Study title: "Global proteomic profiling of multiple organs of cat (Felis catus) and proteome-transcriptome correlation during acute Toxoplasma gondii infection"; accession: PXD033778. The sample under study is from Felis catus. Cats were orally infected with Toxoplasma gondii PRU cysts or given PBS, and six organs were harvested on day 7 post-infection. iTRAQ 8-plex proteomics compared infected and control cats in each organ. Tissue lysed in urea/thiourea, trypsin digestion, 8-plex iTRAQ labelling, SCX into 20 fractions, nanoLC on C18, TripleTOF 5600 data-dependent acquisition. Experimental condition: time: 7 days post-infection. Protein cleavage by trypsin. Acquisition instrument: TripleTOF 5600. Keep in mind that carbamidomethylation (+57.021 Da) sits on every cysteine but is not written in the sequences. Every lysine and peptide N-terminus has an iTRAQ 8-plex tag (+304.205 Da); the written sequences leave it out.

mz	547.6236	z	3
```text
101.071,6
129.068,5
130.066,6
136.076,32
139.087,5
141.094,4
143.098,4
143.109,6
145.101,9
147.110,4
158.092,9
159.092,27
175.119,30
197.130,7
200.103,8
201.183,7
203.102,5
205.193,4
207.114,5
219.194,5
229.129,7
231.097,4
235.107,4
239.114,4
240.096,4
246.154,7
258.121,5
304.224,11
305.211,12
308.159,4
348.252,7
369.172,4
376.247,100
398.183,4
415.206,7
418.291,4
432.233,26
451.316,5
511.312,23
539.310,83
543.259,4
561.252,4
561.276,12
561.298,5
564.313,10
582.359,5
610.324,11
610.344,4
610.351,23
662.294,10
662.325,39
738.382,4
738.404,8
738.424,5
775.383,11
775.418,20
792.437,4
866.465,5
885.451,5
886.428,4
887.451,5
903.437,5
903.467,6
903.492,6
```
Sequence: AYAQQLTEWAR
Certainty: 99%
Modifications: only the fixed ones
Calculated monoisotopic mass: 1639.8625 Da
Precursor error: -8.2 ppm
Bonds covered: 10 of 10
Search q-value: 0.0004
From protein: Protein kinase C and casein kinase substrate in neurons 2 (PACSIN2, A0ABI7Y6R8)
Organism: Felis catus
Neutral mass: 1639.849 Da
Stretches of unproven order: none
Fragment ions: 101.071 [imm Q]; 136.076 [imm Y]; 158.092 [y1-NH3+]; 159.092 [imm W]; 175.119 [y1+]; 200.103 [AQ internal]; 203.102 [TE-CO internal]; 207.114 [YA-CO internal]; 229.129 [y2-NH3+]; 231.097 [TE internal]; 235.107 [YA internal]; 246.154 [y2+]; 258.121 [WA internal]; 305.211 [tag ion]; 348.252 [a1+]; 376.247 [b1+]; 415.206 [y3-NH3+]; 432.233 [y3+]; 511.312 [a2+]; 539.310 [b2+]; 543.259 [y4-H2O+]; 561.276 [y4+]; 582.359 [a3+]; 610.351 [b3+]; 662.325 [y5+]; 738.404 [b4+]; 775.418 [y6+]; 866.465 [b5+]; 885.451 [y7-H2O+]; 886.428 [y7-NH3+]; 903.467 [y7+]